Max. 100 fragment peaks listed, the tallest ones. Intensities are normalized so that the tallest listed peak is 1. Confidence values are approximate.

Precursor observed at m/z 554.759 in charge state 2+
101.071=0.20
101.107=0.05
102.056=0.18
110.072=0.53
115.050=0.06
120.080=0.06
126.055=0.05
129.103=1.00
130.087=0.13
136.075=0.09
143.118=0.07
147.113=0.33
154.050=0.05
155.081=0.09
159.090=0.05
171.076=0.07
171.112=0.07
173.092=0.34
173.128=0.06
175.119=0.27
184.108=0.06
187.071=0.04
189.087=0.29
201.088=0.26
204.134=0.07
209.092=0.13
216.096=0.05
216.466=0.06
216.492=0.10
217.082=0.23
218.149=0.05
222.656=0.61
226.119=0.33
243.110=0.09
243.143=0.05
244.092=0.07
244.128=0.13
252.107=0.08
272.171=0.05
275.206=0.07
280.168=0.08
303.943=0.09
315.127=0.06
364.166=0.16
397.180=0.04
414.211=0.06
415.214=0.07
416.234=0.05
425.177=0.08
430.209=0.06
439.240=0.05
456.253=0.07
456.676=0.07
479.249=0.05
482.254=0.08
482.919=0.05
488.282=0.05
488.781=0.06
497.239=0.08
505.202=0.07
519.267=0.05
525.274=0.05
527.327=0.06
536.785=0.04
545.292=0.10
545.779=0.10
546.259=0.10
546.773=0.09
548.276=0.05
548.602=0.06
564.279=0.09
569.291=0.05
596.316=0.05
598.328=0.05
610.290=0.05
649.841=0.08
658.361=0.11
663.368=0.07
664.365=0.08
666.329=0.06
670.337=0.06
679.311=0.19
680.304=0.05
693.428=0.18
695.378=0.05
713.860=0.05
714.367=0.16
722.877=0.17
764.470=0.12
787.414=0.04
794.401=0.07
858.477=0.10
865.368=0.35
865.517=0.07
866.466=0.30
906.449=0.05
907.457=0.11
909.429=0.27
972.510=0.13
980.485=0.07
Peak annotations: y1 at 147.113 | y2 at 204.134 | y3 at 364.166 | y5 at 564.279 | y6 at 679.311 | y8^2 at 497.239 | b2 at 244.128 | b3 at 430.209 | y1-H2O at 129.103 | y1-NH3 at 130.087 | b2-H2O at 226.119 | b5-NH3^2 at 315.127 | imm K at 101.107 | imm W at 159.090
Shortlist:
1. DKWDTVC[Carbamidomethyl]GK (high)
Modifications: carbamidomethylation on C7; Molecular formula: C47H73N13O16S; Matched intensity: 23%; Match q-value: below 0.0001; From protein: Microtubule-actin cross-linking factor 1, isoforms 6/7 (Macf1, Q69ZZ9); Position in protein: 2557-2565; Protein's organism: Mus musculus; Neutral mass: 1107.503 Da; Stretches of unproven order: T5-V6

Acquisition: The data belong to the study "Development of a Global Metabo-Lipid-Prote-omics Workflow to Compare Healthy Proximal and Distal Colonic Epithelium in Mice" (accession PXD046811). Sample origin: Mus musculus. Recorded for this sample: genotype: wild type; health: healthy. Digestion was done with trypsin. The peptide ions were fragmented by HCD; the mass spectrometer was Q Exactive HF-X.